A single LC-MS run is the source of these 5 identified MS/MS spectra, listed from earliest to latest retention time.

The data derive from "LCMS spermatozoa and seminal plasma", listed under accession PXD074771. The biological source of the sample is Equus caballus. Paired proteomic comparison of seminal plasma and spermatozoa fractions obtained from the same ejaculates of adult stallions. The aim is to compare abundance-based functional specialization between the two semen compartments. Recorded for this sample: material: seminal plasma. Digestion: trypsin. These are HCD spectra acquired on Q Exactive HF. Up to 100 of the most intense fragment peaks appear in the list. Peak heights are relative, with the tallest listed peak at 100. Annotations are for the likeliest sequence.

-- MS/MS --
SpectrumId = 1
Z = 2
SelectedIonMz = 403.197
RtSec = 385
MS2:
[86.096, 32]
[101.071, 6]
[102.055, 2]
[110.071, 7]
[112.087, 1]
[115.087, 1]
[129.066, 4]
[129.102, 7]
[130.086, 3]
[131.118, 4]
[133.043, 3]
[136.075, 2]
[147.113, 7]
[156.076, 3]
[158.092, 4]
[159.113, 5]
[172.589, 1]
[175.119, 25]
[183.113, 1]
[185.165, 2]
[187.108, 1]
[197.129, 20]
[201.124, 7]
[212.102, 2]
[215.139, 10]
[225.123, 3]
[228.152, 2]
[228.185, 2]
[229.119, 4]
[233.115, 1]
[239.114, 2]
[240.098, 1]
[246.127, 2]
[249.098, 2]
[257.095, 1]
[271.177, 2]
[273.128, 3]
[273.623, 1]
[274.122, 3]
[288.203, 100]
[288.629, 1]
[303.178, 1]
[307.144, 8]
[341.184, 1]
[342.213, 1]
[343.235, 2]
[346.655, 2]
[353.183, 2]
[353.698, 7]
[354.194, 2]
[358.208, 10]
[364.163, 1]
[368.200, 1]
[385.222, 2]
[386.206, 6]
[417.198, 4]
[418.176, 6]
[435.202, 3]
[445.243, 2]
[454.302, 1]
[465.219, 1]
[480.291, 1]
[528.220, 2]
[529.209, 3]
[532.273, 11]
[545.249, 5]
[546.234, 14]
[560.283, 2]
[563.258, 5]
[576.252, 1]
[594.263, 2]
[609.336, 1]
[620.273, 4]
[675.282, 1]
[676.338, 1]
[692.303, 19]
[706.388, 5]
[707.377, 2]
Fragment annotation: [(147.11, "y1"), (358.21, "y3"), (445.24, "y4"), (532.27, "y5"), (692.30, "y6"), (346.66, "y6^2+"), (274.12, "b2"), (129.10, "y1-H2O"), (130.09, "y1-NH3"), (341.18, "y3-NH3"), (675.28, "y6-NH3"), (246.13, "a2"), (86.10, "Imm-L/I"), (133.04, "Imm-C(cam)")]
Potential peptides: {"IC(cam)SSPNK": 0.99}
Matched intensity: 24%
Backbone bonds with an ion: 5 of 6
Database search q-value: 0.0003

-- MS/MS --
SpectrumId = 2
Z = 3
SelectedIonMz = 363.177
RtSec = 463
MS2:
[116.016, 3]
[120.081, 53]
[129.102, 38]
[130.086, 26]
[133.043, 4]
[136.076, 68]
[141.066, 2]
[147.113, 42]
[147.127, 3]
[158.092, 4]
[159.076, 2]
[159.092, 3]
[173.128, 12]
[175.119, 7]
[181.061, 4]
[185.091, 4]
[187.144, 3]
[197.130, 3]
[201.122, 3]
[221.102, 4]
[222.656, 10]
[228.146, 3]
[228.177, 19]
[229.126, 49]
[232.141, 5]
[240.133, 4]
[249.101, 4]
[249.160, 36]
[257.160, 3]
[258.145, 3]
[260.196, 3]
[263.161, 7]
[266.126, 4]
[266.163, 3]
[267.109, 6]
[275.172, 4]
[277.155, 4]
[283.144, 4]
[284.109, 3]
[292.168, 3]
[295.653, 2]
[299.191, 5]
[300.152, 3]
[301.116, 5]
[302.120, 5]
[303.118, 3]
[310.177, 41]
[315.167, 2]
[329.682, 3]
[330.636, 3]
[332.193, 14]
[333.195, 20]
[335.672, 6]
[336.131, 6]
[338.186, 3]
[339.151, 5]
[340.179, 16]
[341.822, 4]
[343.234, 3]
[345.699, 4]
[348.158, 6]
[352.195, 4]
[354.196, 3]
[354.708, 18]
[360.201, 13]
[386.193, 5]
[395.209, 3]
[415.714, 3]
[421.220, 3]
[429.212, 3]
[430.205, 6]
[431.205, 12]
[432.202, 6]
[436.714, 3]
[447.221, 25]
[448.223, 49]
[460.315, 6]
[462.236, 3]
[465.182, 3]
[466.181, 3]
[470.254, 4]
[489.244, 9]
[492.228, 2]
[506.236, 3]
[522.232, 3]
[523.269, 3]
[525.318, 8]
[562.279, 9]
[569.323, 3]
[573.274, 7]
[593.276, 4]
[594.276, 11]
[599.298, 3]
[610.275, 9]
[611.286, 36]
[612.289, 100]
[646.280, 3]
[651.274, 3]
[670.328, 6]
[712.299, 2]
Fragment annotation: [(147.11, "y1"), (333.20, "y2"), (462.24, "y3"), (599.30, "y4"), (300.15, "y4^2+"), (670.33, "y5"), (335.67, "y5^2+"), (386.19, "y6^2+"), (436.71, "y7^2+"), (129.10, "y1-H2O"), (130.09, "y1-NH3"), (492.23, "y8-NH3^2+"), (159.09, "Imm-W")]
Potential peptides: {"SQTTAHEWK": 0.90}
Matched intensity: 16%
Backbone bonds with an ion: 7 of 8
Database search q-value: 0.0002

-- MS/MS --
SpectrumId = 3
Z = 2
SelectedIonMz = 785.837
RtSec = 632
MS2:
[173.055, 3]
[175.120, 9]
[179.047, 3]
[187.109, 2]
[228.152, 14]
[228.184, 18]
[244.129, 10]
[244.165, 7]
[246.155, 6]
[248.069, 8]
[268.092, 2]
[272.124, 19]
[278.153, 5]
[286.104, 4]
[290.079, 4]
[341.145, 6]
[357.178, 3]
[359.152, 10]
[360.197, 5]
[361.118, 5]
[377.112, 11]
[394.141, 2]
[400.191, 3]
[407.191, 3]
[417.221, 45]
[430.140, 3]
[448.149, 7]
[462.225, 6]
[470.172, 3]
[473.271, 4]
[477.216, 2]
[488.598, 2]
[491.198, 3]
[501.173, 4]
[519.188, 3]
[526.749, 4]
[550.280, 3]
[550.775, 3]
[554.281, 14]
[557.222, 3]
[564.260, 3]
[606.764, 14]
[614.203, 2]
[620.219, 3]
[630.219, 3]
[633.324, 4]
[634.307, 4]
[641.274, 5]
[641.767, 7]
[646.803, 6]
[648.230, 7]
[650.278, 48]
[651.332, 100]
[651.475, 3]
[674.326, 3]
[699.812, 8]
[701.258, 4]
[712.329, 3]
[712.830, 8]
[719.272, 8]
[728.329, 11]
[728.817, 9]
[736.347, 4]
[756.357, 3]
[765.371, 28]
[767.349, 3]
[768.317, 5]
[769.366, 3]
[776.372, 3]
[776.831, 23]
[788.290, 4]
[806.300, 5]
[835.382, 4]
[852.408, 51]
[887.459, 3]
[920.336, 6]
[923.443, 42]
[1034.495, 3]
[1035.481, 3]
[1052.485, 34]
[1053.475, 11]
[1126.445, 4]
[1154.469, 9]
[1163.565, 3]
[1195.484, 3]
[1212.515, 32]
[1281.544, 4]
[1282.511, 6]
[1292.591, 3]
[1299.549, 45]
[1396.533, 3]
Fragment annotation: [(175.12, "y1"), (246.16, "y2"), (360.20, "y3"), (417.22, "y4"), (554.28, "y5"), (651.33, "y6"), (765.37, "y7"), (852.41, "y8"), (923.44, "y9"), (462.23, "y9^2+"), (1052.49, "y10"), (526.75, "y10^2+"), (1212.52, "y11"), (606.76, "y11^2+"), (1299.55, "y12"), (650.28, "y12^2+"), (699.81, "y13^2+"), (728.33, "y14^2+"), (173.06, "b2"), (272.12, "b3"), (359.15, "b4"), (519.19, "b5"), (648.23, "b6"), (719.27, "b7"), (806.30, "b8"), (920.34, "b9"), (1154.47, "b11"), (1396.53, "b14"), (400.19, "y4-NH3"), (634.31, "y6-NH3"), (835.38, "y8-NH3"), (1195.48, "y11-NH3"), (1281.54, "y12-H2O"), (1282.51, "y12-NH3"), (641.27, "y12-H2O^2+"), (641.77, "y12-NH3^2+"), (341.15, "b4-H2O"), (501.17, "b5-H2O"), (630.22, "b6-H2O"), (701.26, "b7-H2O"), (788.29, "b8-H2O"), (244.13, "a3"), (776.83, "precursor-H2O^2+"), (187.11, "VS internal"), (248.07, "SC(cam) internal"), (290.08, "C(cam)E internal"), (361.12, "C(cam)EA internal"), (377.11, "SC(cam)E internal"), (448.15, "SC(cam)EA internal")]
Potential peptides: {"DGVSC(cam)EASNPHGNAR": 0.99}
Matched intensity: 79%
Backbone bonds with an ion: 14 of 14
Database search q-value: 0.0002

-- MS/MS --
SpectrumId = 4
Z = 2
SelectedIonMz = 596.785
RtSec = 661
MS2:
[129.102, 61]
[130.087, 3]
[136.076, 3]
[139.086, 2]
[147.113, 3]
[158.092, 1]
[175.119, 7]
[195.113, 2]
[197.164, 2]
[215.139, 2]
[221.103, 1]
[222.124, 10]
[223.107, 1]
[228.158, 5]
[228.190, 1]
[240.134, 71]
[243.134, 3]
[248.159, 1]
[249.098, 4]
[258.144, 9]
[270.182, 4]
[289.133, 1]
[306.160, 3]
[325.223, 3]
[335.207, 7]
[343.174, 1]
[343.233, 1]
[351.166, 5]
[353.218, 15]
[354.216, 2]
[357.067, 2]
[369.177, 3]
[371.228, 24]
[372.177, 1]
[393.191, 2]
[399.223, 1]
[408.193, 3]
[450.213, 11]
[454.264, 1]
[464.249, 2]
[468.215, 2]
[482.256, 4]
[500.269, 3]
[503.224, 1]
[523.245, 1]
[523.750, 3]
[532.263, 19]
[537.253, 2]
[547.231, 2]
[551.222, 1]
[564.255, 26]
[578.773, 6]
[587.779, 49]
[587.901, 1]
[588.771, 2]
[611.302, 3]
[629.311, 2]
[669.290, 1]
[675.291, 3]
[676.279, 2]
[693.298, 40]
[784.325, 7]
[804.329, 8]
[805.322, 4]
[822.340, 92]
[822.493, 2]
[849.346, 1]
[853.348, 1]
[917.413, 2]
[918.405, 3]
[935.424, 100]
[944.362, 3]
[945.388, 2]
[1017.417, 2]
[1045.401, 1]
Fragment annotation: [(175.12, "y1"), (306.16, "y2"), (393.19, "y3"), (450.21, "y4"), (564.26, "y5"), (693.30, "y6"), (822.34, "y7"), (935.42, "y8"), (468.22, "y8^2+"), (532.26, "y9^2+"), (258.14, "b2"), (371.23, "b3"), (500.27, "b4"), (629.31, "b5"), (158.09, "y1-NH3"), (289.13, "y2-NH3"), (547.23, "y5-NH3"), (675.29, "y6-H2O"), (804.33, "y7-H2O"), (917.41, "y8-H2O"), (918.41, "y8-NH3"), (523.75, "y9-NH3^2+"), (240.13, "b2-H2O"), (353.22, "b3-H2O"), (482.26, "b4-H2O"), (611.30, "b5-H2O"), (343.23, "a3"), (587.78, "precursor-H2O^2+"), (215.14, "IE-CO internal"), (243.13, "IE internal"), (372.18, "IEE internal")]
Potential peptides: {"EKIEENGSMR": 0.99}
Matched intensity: 75%
Backbone bonds with an ion: 9 of 9
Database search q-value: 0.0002

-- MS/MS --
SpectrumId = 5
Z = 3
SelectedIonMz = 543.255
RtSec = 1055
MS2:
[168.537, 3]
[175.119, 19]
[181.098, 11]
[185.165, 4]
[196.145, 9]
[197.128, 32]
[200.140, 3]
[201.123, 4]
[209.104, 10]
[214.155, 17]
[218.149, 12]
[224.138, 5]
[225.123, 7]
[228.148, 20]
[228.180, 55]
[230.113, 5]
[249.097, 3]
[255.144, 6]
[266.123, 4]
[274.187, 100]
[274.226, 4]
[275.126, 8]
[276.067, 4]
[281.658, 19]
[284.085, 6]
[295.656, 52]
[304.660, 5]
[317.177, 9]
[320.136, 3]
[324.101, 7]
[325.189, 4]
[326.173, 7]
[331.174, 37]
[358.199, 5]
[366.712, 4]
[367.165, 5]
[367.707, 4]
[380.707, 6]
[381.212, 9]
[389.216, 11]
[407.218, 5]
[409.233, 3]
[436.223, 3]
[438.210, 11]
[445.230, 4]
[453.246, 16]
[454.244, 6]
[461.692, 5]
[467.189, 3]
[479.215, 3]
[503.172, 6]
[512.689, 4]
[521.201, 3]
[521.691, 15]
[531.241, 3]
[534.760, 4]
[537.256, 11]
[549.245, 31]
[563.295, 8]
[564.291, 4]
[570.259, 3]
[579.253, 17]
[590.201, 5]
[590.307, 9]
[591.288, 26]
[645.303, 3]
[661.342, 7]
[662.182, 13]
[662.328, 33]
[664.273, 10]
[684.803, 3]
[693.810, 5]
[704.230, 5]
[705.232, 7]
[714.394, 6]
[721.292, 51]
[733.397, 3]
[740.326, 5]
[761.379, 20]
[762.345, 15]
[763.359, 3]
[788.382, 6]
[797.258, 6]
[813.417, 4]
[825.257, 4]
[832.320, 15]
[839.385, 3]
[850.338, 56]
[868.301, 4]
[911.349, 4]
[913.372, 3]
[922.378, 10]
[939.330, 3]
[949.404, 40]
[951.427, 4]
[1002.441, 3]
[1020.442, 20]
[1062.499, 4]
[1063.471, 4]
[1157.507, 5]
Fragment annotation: [(175.12, "y1"), (274.19, "y2"), (389.22, "y3"), (549.25, "y4"), (275.13, "y4^2+"), (664.27, "y5"), (721.29, "y6"), (850.34, "y7"), (949.40, "y8"), (1020.44, "y9"), (1157.51, "y10"), (579.25, "y10^2+"), (693.81, "y12^2+"), (304.66, "b5^2+"), (531.24, "y4-H2O"), (266.12, "y4-H2O^2+"), (832.32, "y7-H2O"), (1002.44, "y9-H2O"), (684.80, "y12-H2O^2+"), (224.14, "b2-H2O"), (225.12, "b2-NH3"), (325.19, "b3-H2O"), (326.17, "b3-NH3"), (453.25, "b4-H2O"), (590.31, "b5-H2O"), (591.29, "b5-NH3"), (295.66, "b5-H2O^2+"), (661.34, "b6-H2O"), (662.33, "b6-NH3"), (331.17, "b6-H2O^2+"), (380.71, "b7-H2O^2+"), (445.23, "b8-H2O^2+"), (214.16, "a2"), (537.26, "precursor-H2O^3+"), (209.10, "HA internal"), (230.11, "TQ internal"), (276.07, "DC(cam) internal"), (438.21, "TQHA internal")]
Potential peptides: {"QLTQHAVEGDC(cam)DVR": 0.99}
Matched intensity: 60%
Backbone bonds with an ion: 11 of 13
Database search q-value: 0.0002